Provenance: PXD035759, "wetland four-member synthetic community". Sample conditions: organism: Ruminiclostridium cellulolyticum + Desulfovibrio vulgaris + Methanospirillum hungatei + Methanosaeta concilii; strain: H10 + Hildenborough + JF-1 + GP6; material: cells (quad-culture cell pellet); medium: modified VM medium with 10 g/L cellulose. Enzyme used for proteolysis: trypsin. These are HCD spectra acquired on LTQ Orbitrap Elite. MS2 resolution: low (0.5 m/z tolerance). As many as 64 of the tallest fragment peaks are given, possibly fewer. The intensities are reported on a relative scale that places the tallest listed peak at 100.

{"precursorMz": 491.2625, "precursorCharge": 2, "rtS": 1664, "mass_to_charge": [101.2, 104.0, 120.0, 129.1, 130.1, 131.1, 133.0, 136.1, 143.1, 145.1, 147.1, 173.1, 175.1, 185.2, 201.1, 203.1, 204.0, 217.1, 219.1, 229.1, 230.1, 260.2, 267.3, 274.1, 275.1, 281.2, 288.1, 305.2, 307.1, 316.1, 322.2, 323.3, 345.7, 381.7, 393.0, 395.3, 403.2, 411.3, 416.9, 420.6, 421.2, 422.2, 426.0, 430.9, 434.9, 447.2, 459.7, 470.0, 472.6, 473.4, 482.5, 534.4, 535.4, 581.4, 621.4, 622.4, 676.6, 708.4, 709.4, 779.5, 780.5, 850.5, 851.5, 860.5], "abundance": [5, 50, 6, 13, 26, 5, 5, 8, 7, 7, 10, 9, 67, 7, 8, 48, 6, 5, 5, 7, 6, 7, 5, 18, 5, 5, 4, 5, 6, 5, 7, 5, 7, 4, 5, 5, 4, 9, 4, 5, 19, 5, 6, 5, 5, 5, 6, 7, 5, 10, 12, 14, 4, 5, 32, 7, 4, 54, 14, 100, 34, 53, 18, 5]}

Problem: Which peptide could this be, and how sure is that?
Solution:
- MAASSIVFR (high, 99%)

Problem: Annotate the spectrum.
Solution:
  322.2 y2
  421.2 y3
  534.4 y4
  621.4 y5
  708.4 y6
  779.5 y7
  850.5 y8
  203.1 b2
  274.1 b3
  305.2 y2-17
  403.2 y3-18
  175.1 a2 or y1
  482.5 prec-18^2+
  120.0 immonium F
  422.2 y3 isotope
  535.4 y4 isotope
  622.4 y5 isotope
  709.4 y6 isotope
  780.5 y7 isotope
  851.5 y8 isotope

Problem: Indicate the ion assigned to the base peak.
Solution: The ion y7 gives the peak at m/z 779.5; it corresponds to the last 7 residues (ASSIVFR), charge 1+.